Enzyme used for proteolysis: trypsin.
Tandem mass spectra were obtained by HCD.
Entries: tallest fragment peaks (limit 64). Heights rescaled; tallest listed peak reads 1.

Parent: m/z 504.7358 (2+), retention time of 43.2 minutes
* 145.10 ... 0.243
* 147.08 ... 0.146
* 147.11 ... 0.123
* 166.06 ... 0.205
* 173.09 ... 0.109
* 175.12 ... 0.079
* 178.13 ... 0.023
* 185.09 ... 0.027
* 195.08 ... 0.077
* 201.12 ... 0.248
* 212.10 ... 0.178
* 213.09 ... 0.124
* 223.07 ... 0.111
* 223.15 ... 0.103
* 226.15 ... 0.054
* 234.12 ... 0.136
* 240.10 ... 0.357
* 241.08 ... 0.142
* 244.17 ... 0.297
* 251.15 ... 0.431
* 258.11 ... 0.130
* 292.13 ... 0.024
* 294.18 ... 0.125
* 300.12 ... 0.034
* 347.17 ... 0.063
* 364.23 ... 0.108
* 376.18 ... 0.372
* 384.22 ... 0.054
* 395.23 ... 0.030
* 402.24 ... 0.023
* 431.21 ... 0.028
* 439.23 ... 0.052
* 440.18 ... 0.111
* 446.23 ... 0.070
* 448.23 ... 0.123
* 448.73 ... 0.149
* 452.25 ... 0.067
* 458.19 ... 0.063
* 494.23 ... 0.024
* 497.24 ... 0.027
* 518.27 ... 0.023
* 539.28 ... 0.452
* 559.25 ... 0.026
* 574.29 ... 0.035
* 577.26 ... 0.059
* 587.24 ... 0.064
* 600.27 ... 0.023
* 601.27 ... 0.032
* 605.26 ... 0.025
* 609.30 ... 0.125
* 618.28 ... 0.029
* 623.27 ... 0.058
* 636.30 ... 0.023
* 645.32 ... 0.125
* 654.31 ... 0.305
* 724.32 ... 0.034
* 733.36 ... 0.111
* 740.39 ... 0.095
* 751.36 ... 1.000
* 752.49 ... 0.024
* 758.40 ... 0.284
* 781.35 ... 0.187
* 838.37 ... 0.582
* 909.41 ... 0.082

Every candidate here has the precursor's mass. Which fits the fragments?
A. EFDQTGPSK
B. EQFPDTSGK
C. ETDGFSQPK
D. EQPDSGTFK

Selected: D, EQPDSGTFK. Matched fragment ions of the b and y series: 1 for A, 4 for B, 2 for C and 9 for D.

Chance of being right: 99%
Peaks accounted for: 147.11 y1; 240.10 b2-H2O; 241.08 b2-NH3; 258.11 b2; 294.18 y2; 300.12 int PDS; 376.18 y7 2+; 395.23 y3; 431.21 y8-H2O 2+; 452.25 y4; 458.19 int PDSGT; 539.28 y5; 605.26 int PDSGTF; 654.31 y6; 733.36 y7-H2O; 751.36 y7
Probably mixed in: IHLAGDGTPK, charge 2, m/z 504.78; its peaks: 244.17 y2; 251.15 b2; 364.23 b3; 402.24 y4; 574.29 y6; 645.32 y7; 758.40 y8